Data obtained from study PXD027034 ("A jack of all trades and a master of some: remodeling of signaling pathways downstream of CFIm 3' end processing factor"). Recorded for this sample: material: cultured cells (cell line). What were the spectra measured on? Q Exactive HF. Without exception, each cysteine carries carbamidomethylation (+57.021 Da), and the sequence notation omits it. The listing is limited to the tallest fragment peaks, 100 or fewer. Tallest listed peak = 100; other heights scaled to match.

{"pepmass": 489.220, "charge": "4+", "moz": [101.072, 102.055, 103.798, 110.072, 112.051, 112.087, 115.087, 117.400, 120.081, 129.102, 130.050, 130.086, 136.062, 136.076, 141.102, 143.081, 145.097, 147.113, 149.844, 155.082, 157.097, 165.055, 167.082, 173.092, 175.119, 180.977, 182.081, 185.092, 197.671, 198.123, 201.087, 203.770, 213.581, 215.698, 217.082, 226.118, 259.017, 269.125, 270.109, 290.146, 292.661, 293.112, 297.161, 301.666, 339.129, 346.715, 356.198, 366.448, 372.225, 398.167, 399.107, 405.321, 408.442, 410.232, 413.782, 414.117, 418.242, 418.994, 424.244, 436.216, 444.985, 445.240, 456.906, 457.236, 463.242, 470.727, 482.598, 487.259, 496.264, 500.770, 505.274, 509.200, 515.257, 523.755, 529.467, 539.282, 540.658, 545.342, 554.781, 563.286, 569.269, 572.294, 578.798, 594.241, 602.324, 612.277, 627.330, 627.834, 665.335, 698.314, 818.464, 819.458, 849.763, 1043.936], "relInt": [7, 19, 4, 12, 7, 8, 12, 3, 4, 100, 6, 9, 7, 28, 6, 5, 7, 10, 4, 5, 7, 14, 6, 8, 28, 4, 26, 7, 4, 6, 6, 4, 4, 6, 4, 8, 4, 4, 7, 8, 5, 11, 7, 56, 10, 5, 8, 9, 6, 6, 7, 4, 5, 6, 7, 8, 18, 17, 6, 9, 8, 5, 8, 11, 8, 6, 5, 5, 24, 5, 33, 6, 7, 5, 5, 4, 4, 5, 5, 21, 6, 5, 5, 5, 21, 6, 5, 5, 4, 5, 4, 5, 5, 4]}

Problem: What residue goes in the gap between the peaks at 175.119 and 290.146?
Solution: Observed difference: 115.027. Matching residue: aspartate (D). Residue mass: 115.027.

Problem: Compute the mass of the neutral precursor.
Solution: Computed: 1952.851 Da. Method: (m/z − 1.00728) × 4.

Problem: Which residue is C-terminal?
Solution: Arginine, symbol R.

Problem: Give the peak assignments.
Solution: y1 +R 175.119; y2 +D 290.146; y3 +K 418.242; y4 +S 505.274; y5 +P 602.324; y5 2+ 301.666; y8 2+ +PGD 436.216; b2 +AA 143.081; b5 +NRT[Phospho] 594.241; y4-H2O 487.259; y5-H2O 2+ 292.661; y9-H3PO4 2+ 470.727; b5-H3PO4 496.264; b6-H3PO4 2+ 297.161; b8-H3PO4 818.464; a2 115.087; int PGD 270.109; imm(R-NH3) 112.087

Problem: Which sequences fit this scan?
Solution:
#1 AANRT[Phospho]PPKS[Phospho]PGDPSKDR	0.99